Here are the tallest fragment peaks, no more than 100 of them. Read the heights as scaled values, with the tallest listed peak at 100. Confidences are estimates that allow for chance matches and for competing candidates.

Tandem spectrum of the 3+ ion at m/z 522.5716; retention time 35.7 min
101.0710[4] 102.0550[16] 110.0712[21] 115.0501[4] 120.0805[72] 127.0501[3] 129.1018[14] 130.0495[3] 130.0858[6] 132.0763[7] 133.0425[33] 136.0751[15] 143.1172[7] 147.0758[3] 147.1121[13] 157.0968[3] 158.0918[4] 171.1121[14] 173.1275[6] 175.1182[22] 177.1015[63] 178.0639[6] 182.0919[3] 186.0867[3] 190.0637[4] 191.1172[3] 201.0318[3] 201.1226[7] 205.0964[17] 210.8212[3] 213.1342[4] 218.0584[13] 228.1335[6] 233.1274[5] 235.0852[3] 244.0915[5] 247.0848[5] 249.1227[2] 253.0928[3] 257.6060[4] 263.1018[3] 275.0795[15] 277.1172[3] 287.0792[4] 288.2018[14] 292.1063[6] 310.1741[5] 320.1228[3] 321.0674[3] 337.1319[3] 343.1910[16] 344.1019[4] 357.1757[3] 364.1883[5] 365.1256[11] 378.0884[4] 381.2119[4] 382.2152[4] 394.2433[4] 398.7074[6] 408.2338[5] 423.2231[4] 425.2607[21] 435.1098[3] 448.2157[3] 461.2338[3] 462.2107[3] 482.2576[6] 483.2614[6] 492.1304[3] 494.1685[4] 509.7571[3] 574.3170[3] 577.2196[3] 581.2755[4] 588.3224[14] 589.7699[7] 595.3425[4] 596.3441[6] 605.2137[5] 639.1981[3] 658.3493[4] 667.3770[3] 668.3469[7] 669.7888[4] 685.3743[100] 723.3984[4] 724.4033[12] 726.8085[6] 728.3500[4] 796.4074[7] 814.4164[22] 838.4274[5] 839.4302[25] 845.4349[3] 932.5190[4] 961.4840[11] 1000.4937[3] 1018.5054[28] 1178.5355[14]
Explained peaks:
m/z 175.1182: y1 +R
m/z 288.2018: y2 +I
m/z 425.2607: y3 +H
m/z 213.1342: y3^2+
m/z 588.3224: y4 +Y
m/z 685.3743: y5 +P
m/z 343.1910: y5^2+
m/z 814.4164: y6 +E
m/z 961.4840: y7 +F
m/z 1018.5054: y8 +G
m/z 509.7571: y8^2+
m/z 1178.5355: y9 +C[+57.0215]
m/z 589.7699: y9^2+
m/z 669.7888: y10^2+ +C[+57.0215]
m/z 726.8085: y12^2+ +GG
m/z 171.1121: b2 +IG
m/z 228.1335: b3 +G
m/z 605.2137: b6 +C[+57.0215]C[+57.0215]G
m/z 158.0918: y1-17
m/z 408.2338: y3-17
m/z 668.3469: y5-17
m/z 796.4074: y6-18
m/z 398.7074: y6-18^2+
m/z 1000.4937: y8-18
m/z 143.1172: a2
m/z 577.2196: a6
m/z 115.0501: int(GG)
m/z 177.1015: int(GF-28)
m/z 190.0637: int(GC[+57.0215]-28)
m/z 205.0964: int(GF)
m/z 218.0584: int(GC[+57.0215])
m/z 249.1227: int(FE-28)
m/z 275.0795: int(GGC[+57.0215])
m/z 277.1172: int(FE)
m/z 321.0674: int(C[+57.0215]C[+57.0215])
m/z 365.1256: int(C[+57.0215]GF)
m/z 378.0884: int(GC[+57.0215]C[+57.0215])
m/z 435.1098: int(GGC[+57.0215]C[+57.0215])
m/z 494.1685: int(C[+57.0215]GFE)
m/z 102.0550: imm. E
m/z 110.0712: imm. H
m/z 120.0805: imm. F
m/z 133.0425: imm. C(cam)
m/z 136.0751: imm. Y
Top candidate: IGGC[+57.0215]C[+57.0215]GFEPYHIR, near certain
Modifications: carbamidomethylation on C4 and carbamidomethylation on C5
Calculated mass: 1564.6915 Da
Precursor mass error: +0.9 ppm
Bonds covered: 12 of 12
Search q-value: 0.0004
Precursor neutral mass: 1564.693 Da
Peptide ends: one end was not made by the enzyme
Order not shown by the fragments: none

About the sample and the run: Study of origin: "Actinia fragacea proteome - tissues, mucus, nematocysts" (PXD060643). Origin (species): Actinia fragacea. Sample details: extract: SDT buffer protein extract, trypsin digest. Enzyme used for proteolysis: trypsin. Tandem mass spectra were obtained on Q Exactive HF.